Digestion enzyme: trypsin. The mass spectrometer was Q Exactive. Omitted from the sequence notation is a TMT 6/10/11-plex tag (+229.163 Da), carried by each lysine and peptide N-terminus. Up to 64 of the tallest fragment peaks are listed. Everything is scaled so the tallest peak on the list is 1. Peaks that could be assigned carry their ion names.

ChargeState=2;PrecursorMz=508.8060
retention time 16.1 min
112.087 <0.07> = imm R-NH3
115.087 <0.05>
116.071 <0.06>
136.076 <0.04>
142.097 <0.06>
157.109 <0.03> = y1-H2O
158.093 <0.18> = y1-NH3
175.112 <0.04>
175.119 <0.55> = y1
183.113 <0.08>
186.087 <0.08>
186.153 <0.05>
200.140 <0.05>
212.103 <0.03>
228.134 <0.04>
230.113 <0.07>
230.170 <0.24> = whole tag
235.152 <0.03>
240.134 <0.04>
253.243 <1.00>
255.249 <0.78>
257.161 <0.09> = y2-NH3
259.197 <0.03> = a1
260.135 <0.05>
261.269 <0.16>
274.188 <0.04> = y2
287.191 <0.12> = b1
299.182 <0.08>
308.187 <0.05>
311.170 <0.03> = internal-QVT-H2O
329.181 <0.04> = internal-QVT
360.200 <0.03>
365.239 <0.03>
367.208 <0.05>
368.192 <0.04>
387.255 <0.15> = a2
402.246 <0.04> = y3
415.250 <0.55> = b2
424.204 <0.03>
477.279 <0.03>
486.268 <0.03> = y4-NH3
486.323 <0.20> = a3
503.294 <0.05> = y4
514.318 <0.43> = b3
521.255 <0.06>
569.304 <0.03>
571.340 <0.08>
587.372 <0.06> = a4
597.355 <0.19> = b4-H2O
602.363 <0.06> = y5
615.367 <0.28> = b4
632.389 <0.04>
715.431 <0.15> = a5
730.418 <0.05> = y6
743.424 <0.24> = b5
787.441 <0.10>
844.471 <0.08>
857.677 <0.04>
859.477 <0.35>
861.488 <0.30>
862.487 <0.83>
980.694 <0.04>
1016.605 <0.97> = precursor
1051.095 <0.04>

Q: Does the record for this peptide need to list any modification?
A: The answer is no.

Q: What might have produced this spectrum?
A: GQVTQVR
P(correct): 99%

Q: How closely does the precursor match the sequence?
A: The computed m/z is 508.8061; the error is therefore -0.3 ppm.

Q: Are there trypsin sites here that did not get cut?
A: No, none.